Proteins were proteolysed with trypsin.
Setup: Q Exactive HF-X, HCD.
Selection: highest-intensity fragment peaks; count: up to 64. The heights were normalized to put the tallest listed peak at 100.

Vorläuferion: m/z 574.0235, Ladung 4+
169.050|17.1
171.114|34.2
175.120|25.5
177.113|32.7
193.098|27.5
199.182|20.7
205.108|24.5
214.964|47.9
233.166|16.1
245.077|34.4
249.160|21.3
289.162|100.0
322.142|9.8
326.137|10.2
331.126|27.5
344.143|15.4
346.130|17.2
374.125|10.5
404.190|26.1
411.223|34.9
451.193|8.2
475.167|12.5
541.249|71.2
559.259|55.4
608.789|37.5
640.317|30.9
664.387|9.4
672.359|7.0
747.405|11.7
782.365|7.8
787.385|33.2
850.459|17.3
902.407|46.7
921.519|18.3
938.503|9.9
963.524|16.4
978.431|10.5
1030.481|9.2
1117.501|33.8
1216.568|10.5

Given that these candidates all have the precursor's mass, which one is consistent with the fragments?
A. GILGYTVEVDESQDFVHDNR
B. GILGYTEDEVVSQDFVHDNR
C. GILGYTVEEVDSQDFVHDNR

B = GILGYTEDEVVSQDFVHDNR. The counts of b and y ions that match are 11 for A, 14 for B and 11 for C.

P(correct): 0.99
Fragment annotation: [(171.114, "b2"), (175.120, "y1"), (245.077, "int. ED"), (289.162, "y2"), (322.142, "int. GYT"), (326.137, "int. DEV-H2O"), (331.126, "int. SQD"), (344.143, "int. DEV"), (404.190, "y3"), (475.167, "int. TEDE"), (541.249, "y4"), (559.259, "y9²⁺"), (608.789, "y10²⁺"), (640.317, "y5"), (787.385, "y6"), (902.407, "y7"), (978.431, "b9"), (1030.481, "y8"), (1117.501, "y9"), (1216.568, "y10")]